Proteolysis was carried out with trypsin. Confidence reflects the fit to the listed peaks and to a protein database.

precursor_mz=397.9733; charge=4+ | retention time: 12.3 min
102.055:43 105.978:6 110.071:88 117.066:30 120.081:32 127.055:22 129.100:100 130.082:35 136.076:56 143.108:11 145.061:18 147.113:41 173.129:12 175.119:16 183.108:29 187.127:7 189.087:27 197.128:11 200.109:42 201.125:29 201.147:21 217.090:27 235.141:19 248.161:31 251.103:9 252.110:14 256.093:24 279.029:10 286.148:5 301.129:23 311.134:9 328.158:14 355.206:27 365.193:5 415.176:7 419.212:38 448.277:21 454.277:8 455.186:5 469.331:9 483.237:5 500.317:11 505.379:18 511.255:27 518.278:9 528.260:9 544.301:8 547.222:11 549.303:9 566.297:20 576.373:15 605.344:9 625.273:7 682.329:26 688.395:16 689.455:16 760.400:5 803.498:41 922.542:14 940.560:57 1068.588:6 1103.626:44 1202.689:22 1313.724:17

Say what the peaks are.
- imm H, 110.071
- y8, 940.560
- imm Y, 136.076
- y9, 1103.626
- imm E, 102.055
- y1, 147.113
- y7, 803.498
- y2, 248.161
- y10, 1202.689
- y4, 448.277
- y11-H2O, 1313.724
- y6, 689.455
- y5, 576.373
- y8-H2O, 922.542
- internal YHNL, 528.260
- internal YHN, 415.176
- internal HNL, 365.193

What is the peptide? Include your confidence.
IGSEVYHNLKSLTK, 99%